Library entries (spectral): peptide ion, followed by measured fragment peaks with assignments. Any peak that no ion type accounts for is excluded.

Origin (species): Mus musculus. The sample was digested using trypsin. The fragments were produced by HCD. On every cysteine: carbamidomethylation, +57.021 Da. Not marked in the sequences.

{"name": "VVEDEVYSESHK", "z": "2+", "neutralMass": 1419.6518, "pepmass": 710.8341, "mass_to_charge": [102.055, 110.072, 129.103, 171.149, 199.144, 217.082, 225.098, 227.066, 229.120, 245.077, 266.161, 284.171, 344.145, 371.204, 587.279, 732.332, 750.342, 849.409, 978.452, 1093.476, 1204.506, 1222.520], "RelativeIntensity": [6, 17, 10, 100, 28, 7, 11, 6, 7, 17, 9, 10, 21, 17, 21, 9, 36, 18, 8, 9, 7, 11], "ion": ["imm(E)", "imm(H)", "y1-H2O", "a2", "b2", "SE internal", "SH internal", "ED-H2O internal", "VE internal", "ED internal", "y2-H2O", "y2", "VED internal", "y3", "y5", "y6-H2O", "y6", "y7", "y8", "y9", "y10-H2O", "y10"]}
Reliability: 0.99

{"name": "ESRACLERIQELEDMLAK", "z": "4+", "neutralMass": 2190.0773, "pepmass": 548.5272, "mass_to_charge": [101.071, 102.055, 104.053, 112.088, 129.102, 130.086, 133.043, 147.113, 200.140, 201.123, 215.140, 217.137, 218.150, 219.080, 243.134, 245.077, 245.132, 247.075, 293.624, 331.233, 355.172, 358.106, 358.161, 360.160, 376.117, 426.209, 462.275, 492.738, 501.743, 577.300, 586.240, 613.307, 622.314, 677.830, 686.836, 688.332, 706.342, 734.370, 798.899, 819.430], "RelativeIntensity": [29, 71, 18, 5, 100, 42, 16, 57, 8, 10, 9, 5, 81, 10, 7, 17, 6, 17, 6, 42, 24, 8, 7, 8, 20, 9, 37, 51, 7, 47, 29, 47, 24, 78, 35, 18, 47, 7, 5, 5], "ion": ["imm(Q)", "a1", "imm(M)", "imm(R-NH3)", "y1-H2O", "y1-NH3", "imm(C(cam))", "y1", "y2-H2O", "y2-NH3", "LE-CO internal", "ML-CO internal", "y2", "DM-CO internal", "LE internal", "ED internal", "ML internal", "DM internal", "b5-H2O^2", "y3", "b3-H2O", "EDM-H2O internal", "LED internal", "DML internal", "EDM internal", "b4-H2O", "y4", "b8-H2O^2", "b8^2", "y5", "b5-H2O", "b10-H2O^2", "b10^2", "b11-H2O^2", "b11^2", "y6-H2O", "y6", "b12-H2O^2", "b13-H2O^2", "y7"]}
Reliability: 0.99

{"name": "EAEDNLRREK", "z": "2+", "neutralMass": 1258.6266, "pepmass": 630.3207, "mass_to_charge": [102.055, 112.087, 129.102, 130.086, 147.113, 173.092, 183.076, 201.087, 227.066, 245.076, 258.144, 312.118, 399.240, 399.732, 408.245, 415.229, 427.145, 432.256, 457.247, 465.759, 483.741, 492.746, 521.769, 548.755, 557.267, 565.799, 571.332, 621.315, 621.807, 684.414, 798.457, 828.383, 913.488, 1042.527, 1096.501], "RelativeIntensity": [30, 6, 29, 10, 12, 38, 27, 26, 4, 5, 8, 9, 6, 29, 89, 6, 4, 10, 11, 28, 9, 24, 6, 4, 100, 33, 9, 92, 59, 6, 13, 5, 11, 11, 4], "ion": ["a1", "imm(R-NH3)", "y1-H2O", "y1-NH3", "y1", "a2", "b2-H2O", "b2", "ED-H2O internal", "ED internal", "y2-H2O", "b3-H2O", "y6-H2O^2", "y6-NH3^2", "y6^2", "y3-NH3", "b4-H2O", "y3", "y7-NH3^2", "y7^2", "b8-H2O^2", "b8^2", "y8-NH3^2", "b9-NH3^2", "b9^2", "y9^2", "y4-NH3", "parent-H2O^2", "parent-NH3^2", "y5-NH3", "y6-NH3", "b7", "y7-NH3", "y8-NH3", "b9-NH3"]}
Reliability: 0.99

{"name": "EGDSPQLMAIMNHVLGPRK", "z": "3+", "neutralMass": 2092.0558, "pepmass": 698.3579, "mass_to_charge": [101.071, 102.055, 104.053, 110.072, 129.102, 130.086, 147.113, 159.077, 169.061, 284.087, 316.169, 339.202, 371.119, 457.287, 526.295, 541.279, 570.372, 582.837, 596.232, 618.355, 669.438, 683.876, 740.412, 740.920, 795.933, 796.436, 806.496, 844.465, 852.973, 853.471, 920.542, 1051.580, 1164.659, 1235.708, 1366.744], "RelativeIntensity": [49, 56, 29, 94, 100, 49, 86, 9, 62, 63, 45, 65, 28, 79, 30, 20, 98, 19, 18, 29, 48, 37, 30, 47, 25, 30, 37, 9, 10, 11, 66, 51, 21, 33, 33], "ion": ["imm(Q)", "a1", "imm(M)", "imm(H)", "y1-H2O", "y1-NH3", "y1", "a2", "b2-H2O", "b3-H2O", "LMA internal", "PQL internal", "b4-H2O", "y4", "y9^2", "PQLMA internal", "y5", "y10^2", "b6-H2O", "y11^2", "y6", "y12^2", "y13^2", "y13^2 M+1", "y14-NH3^2", "y14-NH3^2 M+1", "y7", "y15-NH3^2", "y15^2", "y15^2 M+1", "y8", "y9", "y10", "y11", "y12"]}
Reliability: 0.99